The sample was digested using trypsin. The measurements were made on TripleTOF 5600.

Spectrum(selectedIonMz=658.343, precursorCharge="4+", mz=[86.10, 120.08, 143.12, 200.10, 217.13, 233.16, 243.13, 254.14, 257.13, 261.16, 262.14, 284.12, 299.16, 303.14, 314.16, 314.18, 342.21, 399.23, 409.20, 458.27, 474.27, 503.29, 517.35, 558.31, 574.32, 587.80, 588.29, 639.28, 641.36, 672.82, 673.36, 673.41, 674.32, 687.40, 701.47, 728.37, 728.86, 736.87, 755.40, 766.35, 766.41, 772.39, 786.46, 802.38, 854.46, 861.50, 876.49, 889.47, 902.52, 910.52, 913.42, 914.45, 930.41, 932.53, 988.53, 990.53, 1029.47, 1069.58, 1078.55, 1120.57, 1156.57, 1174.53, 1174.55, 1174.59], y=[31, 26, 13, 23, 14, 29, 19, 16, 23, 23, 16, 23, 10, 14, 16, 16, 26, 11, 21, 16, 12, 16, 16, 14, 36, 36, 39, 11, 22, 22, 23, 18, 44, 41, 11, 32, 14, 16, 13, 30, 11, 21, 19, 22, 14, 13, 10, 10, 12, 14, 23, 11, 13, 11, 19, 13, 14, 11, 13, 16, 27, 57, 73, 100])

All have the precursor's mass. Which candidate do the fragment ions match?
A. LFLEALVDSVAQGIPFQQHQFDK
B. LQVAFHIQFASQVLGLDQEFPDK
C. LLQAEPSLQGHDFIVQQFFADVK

Which one? A, LFLEALVDSVAQGIPFQQHQFDK.

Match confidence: firm, 99%
Peaks accounted for: 262.14: y2 +DK, 409.20: y3 +F, 674.32: y5 +HQ, 802.38: y6 +Q, 1174.55: y9 +PFQ, 587.80: y9++, 672.82: y11++ +GI, 736.87: y12++ +Q, 772.39: y13++ +A, 261.16: b2 +LF, 503.29: b4 +LE, 574.32: b5 +A, 687.40: b6 +L, 786.46: b7 +V, 988.53: b9 +DS, 913.42: y7-NH3, 1156.57: y9-H2O, 914.45: y16-NH3++, 1120.57: y20-NH3++, 1069.58: b10-H2O, 233.16: a2, 200.10: internal AQ, 243.13: internal LE, 86.10: imm(L/I), 120.08: imm(F)